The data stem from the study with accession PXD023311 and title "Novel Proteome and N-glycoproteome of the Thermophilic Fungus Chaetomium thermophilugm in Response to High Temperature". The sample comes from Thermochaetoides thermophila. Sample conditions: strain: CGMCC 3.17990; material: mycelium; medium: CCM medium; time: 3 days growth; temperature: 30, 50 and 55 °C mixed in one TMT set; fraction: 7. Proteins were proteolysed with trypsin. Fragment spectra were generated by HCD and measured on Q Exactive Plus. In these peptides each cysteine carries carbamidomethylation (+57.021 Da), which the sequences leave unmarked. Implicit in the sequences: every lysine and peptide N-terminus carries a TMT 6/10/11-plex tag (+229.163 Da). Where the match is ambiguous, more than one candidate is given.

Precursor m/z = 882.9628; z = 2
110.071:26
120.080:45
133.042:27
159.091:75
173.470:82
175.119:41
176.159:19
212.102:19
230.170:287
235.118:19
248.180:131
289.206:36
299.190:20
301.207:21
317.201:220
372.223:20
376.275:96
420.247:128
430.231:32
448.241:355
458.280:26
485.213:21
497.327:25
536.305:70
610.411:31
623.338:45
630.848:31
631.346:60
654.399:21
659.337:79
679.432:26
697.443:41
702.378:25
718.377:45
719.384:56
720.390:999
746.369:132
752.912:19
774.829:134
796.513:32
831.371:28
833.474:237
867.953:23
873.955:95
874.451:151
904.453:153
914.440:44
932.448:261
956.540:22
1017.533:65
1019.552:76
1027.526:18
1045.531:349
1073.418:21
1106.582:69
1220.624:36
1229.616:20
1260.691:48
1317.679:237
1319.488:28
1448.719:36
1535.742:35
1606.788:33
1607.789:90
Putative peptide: SMPNSWLPSCK (prob. 99%)
Mods: only the fixed ones
Precursor error: +0.3 ppm
Bond coverage: 10 of 10
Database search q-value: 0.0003
Taxon: Chaetomium thermophilum
Ion assignments: y4 720.390; b2 448.241; b7 1045.531; cleaved tag 230.170; b6 932.448; y9 1317.679; y5 833.474; b1 317.201; a6 904.453; precursor-NH3++ 874.451; b5 746.369; a2 420.247; y1 376.275; precursor-H2O++ 873.955; b4 659.337; y6 1019.552; imm. W 159.091; y2 536.305; y7 1106.582; a7 1017.533; a4 631.346; y3 623.338; a5 718.377; b6-H2O 914.440; a1 289.206; y8 1220.624; y10 1448.719; b2-H2O 430.231; imm. C(cam) 133.042; y4-H2O 702.378; int(PNSW) 485.213; b9 1229.616; int(PN) 212.102; b7-H2O 1027.526